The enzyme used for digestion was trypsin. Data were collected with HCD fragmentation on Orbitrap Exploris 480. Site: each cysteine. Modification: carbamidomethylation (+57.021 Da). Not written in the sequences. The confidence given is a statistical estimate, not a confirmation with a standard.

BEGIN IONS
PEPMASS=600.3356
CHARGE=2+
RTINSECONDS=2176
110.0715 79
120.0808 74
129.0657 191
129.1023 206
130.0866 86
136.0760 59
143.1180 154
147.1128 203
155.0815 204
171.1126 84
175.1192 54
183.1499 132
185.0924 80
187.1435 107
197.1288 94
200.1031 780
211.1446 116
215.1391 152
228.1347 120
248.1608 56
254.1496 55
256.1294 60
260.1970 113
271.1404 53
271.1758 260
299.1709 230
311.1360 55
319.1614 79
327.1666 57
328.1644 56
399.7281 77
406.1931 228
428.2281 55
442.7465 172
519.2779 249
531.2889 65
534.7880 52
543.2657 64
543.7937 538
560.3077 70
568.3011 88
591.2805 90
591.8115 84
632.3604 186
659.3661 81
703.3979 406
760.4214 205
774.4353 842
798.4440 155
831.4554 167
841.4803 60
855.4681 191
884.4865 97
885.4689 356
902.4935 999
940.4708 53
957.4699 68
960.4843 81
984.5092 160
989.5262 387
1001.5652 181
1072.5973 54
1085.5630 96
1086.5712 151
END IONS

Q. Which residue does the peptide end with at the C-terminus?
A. Lysine (K)

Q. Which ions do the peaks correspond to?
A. 129.1023 -> y1-H2O, 130.0866 -> y1-NH3, 147.1128 -> y1, 183.1499 -> a2, 211.1446 -> b2, 256.1294 -> int PSA, 260.1970 -> y2, 327.1666 -> int PSAA, 442.7465 -> y9-H2O++, 534.7880 -> y11-H2O++, 543.7937 -> y11++, 560.3077 -> y5, 659.3661 -> y6, 760.4214 -> y7, 831.4554 -> y8, 884.4865 -> y9-H2O, 885.4689 -> y9-NH3, 902.4935 -> y9, 940.4708 -> b10, 989.5262 -> y10, 1086.5712 -> y11

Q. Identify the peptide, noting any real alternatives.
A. LPSAATVQGDLK (near certain, 99%)

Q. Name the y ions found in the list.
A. y1, y2, y5, y6, y7, y8, y9, y10 and y11.

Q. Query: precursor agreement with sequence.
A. The m/z calculates to 600.3352, so the error is +0.7 ppm.

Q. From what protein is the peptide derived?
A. E3 ubiquitin-protein ligase RNF213 (Rnf213, E9Q555), residues 25 to 36.

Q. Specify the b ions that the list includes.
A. b2 and b10.